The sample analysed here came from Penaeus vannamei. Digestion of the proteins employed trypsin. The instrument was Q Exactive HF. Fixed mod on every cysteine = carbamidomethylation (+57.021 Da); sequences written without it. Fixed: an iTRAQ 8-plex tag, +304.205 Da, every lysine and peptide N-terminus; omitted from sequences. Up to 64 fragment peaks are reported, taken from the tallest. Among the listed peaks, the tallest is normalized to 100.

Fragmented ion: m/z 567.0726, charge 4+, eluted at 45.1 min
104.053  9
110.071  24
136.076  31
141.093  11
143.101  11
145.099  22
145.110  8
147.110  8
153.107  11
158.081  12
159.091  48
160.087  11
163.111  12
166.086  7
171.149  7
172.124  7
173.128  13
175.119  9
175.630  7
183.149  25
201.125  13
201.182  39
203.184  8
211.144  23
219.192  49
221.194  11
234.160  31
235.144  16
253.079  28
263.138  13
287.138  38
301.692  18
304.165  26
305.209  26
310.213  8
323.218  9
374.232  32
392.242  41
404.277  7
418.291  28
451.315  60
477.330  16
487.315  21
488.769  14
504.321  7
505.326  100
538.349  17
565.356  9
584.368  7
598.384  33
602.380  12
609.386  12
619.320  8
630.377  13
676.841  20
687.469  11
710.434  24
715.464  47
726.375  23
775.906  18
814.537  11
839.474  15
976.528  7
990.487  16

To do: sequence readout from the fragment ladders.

With a charge of 4+, the precursor at m/z 567.0726 amounts to 2264.261 Da as a neutral molecule.

Series: y; read from: C-terminus; start: water plus a proton (19.018):
y1 451.315: +432.297 = K(+304.21)
y2 538.349: +87.034 = S
y3 609.386: +71.037 = A
y4 710.434: +101.048 = T
y5 839.474: +129.040 = E
y6 976.528: +137.054 = H
Last y ion to whole peptide (MH+): 1288.74 = a gap, left open

The b-ion series, read from the N-terminus, with a start of 1.007 (one proton):
b1 392.242: +391.235 = S with the terminal +304.21
b2 505.326: +113.084 = L/I
b3 602.380: +97.054 = P
b4 715.464: +113.084 = L/I
b5 814.537: +99.073 = V

Between the cleavages of b 814.537 and y 976.528, by the precursor mass: 475.21 = a gap, left open

Putting the steps together: SLPLV(475.21 Da)HETASK. This is not a full sequence. L = Leu or Ile.

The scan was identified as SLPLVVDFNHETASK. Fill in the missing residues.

VDFN weighs 475.207, for the gap of 475.21.
Peptide mass: 2264.263 Da (calculated).

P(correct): 0.99
Fragment ions: {"immonium H": 110.071, "cleaved tag": 305.209, "int. PLV": 310.213, "b1": 392.242, "y1": 451.315, "a2": 477.330, "b2-H2O": 487.315, "y6 2+": 488.769, "b2": 505.326, "y2": 538.349, "b3-H2O": 584.368, "b3": 602.380, "y3": 609.386, "y8 2+": 619.320, "y9 2+": 676.841, "a4": 687.469, "y4": 710.434, "b4": 715.464, "y10 2+": 726.375, "y11 2+": 775.906, "b5": 814.537, "y5": 839.474, "y6": 976.528}